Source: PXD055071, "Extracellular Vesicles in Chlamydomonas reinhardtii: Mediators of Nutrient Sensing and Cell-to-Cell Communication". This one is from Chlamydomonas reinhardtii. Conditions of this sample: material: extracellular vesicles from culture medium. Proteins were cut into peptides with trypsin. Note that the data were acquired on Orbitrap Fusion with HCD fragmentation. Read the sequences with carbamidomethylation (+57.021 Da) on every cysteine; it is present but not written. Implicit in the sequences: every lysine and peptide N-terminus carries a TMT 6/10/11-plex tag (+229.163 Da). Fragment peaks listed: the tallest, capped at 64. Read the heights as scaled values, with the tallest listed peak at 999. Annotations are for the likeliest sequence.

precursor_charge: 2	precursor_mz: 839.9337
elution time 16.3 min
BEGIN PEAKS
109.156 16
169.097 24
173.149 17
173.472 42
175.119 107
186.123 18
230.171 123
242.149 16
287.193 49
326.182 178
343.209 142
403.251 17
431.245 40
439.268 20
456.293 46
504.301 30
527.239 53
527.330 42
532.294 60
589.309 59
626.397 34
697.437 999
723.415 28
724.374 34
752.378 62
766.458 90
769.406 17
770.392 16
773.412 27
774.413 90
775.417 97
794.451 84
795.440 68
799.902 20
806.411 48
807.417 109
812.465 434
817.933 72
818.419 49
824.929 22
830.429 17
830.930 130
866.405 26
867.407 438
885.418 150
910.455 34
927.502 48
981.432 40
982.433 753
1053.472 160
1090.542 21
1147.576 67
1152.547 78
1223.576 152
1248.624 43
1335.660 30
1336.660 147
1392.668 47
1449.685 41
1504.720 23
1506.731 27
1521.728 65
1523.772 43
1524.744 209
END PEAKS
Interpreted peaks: 175.119 = y(1) +R; 343.209 = y(3) +PA; 456.293 = y(4) +L; 527.330 = y(5) +A; 626.397 = y(6) +V; 697.437 = y(7) +A; 812.465 = y(8) +N(deam); 1147.576 = y(11) +GYD; 1248.624 = y(12) +T; 1335.660 = y(13) +S; 1392.668 = y(14) +G; 287.193 = b(1) +G; 431.245 = b(3) +GS; 532.294 = b(4) +T; 589.309 = b(5) +G; 752.378 = b(6) +Y; 867.407 = b(7) +D; 982.433 = b(8) +N(deam); 1053.472 = b(9) +A; 1152.547 = b(10) +V; 1223.576 = b(11) +A; 1336.660 = b(12) +L; 326.182 = y(3)-NH3; 439.268 = y(4)-NH3; 795.440 = y(8)-NH3; 403.251 = a(3); 504.301 = a(4); 830.930 = prec-H2O++; 169.097 = int PA; 242.149 = int AVA; 230.171 = cleaved tag
Match: GGSTGYDN(deam)AVALPAR
ID confidence: confident, 99%
Chemical formula: C69[13C]4H116N19[15N]O25 | Monoisotopic mass: 1677.8525 Da | Intensity explained: 73% | Observed mass: 1677.853 Da | Order not shown by the fragments: P13-A14